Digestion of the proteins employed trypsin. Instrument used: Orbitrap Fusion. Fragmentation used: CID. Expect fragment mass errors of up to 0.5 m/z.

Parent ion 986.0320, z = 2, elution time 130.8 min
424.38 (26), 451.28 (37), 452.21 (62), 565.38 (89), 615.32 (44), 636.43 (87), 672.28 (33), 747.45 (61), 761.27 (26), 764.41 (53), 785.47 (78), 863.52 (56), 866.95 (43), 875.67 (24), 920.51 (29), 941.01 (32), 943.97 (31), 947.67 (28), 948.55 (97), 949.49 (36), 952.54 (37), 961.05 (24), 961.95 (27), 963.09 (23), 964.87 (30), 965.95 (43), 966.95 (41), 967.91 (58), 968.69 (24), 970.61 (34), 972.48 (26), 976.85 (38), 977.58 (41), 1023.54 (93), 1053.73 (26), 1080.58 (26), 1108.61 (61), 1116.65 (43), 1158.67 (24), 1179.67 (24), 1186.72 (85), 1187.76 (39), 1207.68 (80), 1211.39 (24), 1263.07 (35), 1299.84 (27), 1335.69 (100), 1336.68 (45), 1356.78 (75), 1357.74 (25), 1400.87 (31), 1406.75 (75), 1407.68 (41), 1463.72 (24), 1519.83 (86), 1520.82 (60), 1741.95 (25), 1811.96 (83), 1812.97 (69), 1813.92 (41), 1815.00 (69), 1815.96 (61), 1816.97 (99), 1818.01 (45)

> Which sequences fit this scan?
(+304.21)-FYGLYC(+57.02)VQAGGK(+304.21) (prob. 99%)

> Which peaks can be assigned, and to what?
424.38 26 a1
451.28 37 y1
452.21 62 b1
565.38 89 y3
615.32 44 b2
636.43 87 y4
672.28 33 b3
747.45 61 none
761.27 26 none
764.41 53 y5
785.47 78 b4
863.52 56 y6
866.95 43 none
875.67 24 none
920.51 29 a5
941.01 32 none
943.97 31 none
947.67 28 none
948.55 97 b5
949.49 36 b5 isotope
952.54 37 none
961.05 24 none
961.95 27 none
963.09 23 none
964.87 30 none
965.95 43 none
966.95 41 none
967.91 58 none
968.69 24 none
970.61 34 none
972.48 26 none
976.85 38 p-H2O++
977.58 41 none
1023.54 93 y7
1053.73 26 none
1080.58 26 a6
1108.61 61 b6
1116.65 43 none
1158.67 24 none
1179.67 24 a7
1186.72 85 y8
1187.76 39 y8 isotope
1207.68 80 b7
1211.39 24 none
1263.07 35 none
1299.84 27 y9
1335.69 100 b8
1336.68 45 b8 isotope
1356.78 75 y10
1357.74 25 y10 isotope
1400.87 31 none
1406.75 75 b9
1407.68 41 b9 isotope
1463.72 24 b10
1519.83 86 y11
1520.82 60 none
1741.95 25 none
1811.96 83 none
1812.97 69 none
1813.92 41 none
1815.00 69 none
1815.96 61 none
1816.97 99 none
1818.01 45 none

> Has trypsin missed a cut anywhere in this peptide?
No site was missed.